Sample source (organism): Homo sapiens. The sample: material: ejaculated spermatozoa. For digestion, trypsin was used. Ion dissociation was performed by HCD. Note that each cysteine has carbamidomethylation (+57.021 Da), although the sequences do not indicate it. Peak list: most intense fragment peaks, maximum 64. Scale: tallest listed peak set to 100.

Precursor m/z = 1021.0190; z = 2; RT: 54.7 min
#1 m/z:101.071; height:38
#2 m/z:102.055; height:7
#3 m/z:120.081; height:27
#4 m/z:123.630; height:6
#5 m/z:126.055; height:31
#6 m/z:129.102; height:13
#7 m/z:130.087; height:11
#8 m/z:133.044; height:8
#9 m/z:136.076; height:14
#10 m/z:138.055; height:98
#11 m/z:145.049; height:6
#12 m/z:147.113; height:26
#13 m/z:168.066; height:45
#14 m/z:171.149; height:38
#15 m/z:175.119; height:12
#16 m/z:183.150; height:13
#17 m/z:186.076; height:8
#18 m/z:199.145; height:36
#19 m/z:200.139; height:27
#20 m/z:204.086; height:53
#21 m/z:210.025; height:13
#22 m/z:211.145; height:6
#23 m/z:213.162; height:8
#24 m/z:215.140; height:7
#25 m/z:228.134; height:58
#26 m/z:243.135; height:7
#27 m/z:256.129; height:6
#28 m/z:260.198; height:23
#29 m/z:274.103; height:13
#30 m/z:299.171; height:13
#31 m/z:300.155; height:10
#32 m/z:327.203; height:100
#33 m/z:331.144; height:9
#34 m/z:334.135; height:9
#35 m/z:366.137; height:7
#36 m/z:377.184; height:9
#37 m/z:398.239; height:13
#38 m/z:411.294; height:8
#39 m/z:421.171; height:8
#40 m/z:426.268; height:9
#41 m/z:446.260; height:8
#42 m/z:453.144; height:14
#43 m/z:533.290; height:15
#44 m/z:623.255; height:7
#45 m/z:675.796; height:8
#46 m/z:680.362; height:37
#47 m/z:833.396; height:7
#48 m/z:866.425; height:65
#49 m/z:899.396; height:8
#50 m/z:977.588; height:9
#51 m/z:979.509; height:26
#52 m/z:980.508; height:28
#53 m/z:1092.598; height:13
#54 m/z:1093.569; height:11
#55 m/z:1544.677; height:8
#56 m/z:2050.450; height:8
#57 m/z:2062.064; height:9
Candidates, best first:
* VVQVACYEILGEFSGEIK (prob. 0.99)
PTMs: only the fixed ones
Chemical formula: C92H145N21O29S
Monoisotopic mass: 2040.0238 Da
Share of listed intensity explained: 55%
From protein: EF-hand calcium-binding domain-containing protein 5 (EFCAB5, A4FU69)
Protein's organism: Homo sapiens
Stretches of unproven order: A5-E8, G11-E12, G15-E16
Peak labels:
147.113	y1 +K
260.198	y2 +I
446.260	y4 +GE
533.290	y5 +S
680.362	y6 +F
866.425	y8 +GE
979.509	y9 +L
1092.598	y10 +I
199.145	b2 +VV
327.203	b3 +Q
426.268	b4 +V
129.102	y1-H2O
130.087	y1-NH3
171.149	a2
274.103	internal SGE
299.171	internal QVA
300.155	internal LGE
331.144	internal VAC
398.239	internal VQVA
421.171	internal GEFS
453.144	internal CYE
101.071	imm(Q)
102.055	imm(E)
120.081	imm(F)
133.044	imm(C(cam))
136.076	imm(Y)
980.508	y9 isotope